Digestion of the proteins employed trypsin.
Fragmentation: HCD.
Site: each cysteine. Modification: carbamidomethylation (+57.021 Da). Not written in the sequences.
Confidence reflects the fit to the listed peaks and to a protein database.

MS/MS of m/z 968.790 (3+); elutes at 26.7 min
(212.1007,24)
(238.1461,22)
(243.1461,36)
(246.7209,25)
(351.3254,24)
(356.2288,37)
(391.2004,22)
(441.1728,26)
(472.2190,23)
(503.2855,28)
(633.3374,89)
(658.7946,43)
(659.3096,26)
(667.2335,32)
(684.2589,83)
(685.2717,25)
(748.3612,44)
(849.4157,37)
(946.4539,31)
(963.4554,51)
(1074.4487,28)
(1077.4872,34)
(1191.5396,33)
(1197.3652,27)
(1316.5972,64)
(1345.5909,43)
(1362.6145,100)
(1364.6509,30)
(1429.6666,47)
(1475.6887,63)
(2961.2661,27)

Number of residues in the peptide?
Number of residues: 25.

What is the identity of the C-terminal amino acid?
It is lysine (K).

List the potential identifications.
NKINYPNNDNEIIGNNNNTNMNEIK, 99%

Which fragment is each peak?
503.2855  y4
748.3612  y6
849.4157  y7
963.4554  y8
1077.4872  y9
1191.5396  y10
1362.6145  y12
1475.6887  y13
243.1461  b2
356.2288  b3
633.3374  b5
1316.5972  b11
658.7946  b11²⁺
1429.6666  b12
1345.5909  y12-NH3
212.1007  int PN
391.2004  int INY
441.1728  int PNND
684.2589  int PNNDNE